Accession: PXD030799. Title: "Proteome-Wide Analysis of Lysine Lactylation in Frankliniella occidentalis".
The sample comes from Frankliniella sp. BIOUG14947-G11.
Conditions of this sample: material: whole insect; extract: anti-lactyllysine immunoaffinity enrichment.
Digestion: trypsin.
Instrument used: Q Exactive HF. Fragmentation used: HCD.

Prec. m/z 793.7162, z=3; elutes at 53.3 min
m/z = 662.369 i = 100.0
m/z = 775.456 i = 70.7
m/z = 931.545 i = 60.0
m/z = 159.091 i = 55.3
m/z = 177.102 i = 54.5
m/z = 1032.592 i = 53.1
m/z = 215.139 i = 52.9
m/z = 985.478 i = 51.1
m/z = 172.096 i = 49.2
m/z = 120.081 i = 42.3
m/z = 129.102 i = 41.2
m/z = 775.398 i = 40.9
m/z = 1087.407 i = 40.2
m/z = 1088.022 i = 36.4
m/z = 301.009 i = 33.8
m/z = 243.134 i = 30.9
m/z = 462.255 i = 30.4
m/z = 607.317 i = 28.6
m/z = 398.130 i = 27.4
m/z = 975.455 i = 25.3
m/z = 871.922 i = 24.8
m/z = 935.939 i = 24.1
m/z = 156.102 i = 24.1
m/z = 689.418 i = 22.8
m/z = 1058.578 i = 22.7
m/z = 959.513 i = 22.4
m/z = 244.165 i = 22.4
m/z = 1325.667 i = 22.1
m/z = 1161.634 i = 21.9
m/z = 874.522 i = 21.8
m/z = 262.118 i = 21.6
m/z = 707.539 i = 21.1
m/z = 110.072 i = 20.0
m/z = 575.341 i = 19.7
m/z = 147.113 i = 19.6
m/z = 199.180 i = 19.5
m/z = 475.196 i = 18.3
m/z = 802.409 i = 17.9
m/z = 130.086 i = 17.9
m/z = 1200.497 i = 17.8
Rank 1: EGNDLYHEM(+15.99)IETGVISLK(+72.02)DK
Conf.: 40%
Matched peaks:
immonium H 110.07
y1-H2O+ 129.10
y1-NH3+ 130.09
y1+ 147.11
IE-CO internal 215.14
IE internal 243.13
b4-H2O+ 398.13
y3+ 462.26
y4+ 575.34
y5+ 662.37
y6+ 775.46
y7+ 874.52
y8+ 931.55
y9+ 1032.59
b9-H2O+ 1087.41
y10+ 1161.63
b10-H2O+ 1200.50